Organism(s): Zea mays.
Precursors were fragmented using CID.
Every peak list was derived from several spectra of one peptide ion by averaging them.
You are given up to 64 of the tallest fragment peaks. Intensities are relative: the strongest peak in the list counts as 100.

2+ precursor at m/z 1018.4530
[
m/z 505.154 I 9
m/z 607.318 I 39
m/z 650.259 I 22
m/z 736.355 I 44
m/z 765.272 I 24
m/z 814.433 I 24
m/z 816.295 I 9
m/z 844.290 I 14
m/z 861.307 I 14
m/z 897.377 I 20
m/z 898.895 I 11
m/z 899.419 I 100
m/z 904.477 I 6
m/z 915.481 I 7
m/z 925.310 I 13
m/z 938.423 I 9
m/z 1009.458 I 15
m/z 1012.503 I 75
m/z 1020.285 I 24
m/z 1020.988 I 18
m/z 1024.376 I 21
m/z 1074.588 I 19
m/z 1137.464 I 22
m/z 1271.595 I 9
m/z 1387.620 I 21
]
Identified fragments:
y5+ 607.318
b5+ 650.259
y6+ 736.355
b6+ 765.272
y14++ 897.377
y7+ 899.419
b7+ 925.310
y8+ 1012.503
b8+ 1024.376
b9+ 1137.464
y10+ 1271.595
Proposed peptides:
* ELEDYDC[+57.0215]VLYEMVTTR	99%
Mods: carbamidomethylation on C7
Order not shown by the fragments: E1-L2, E3-Y5, M12-R16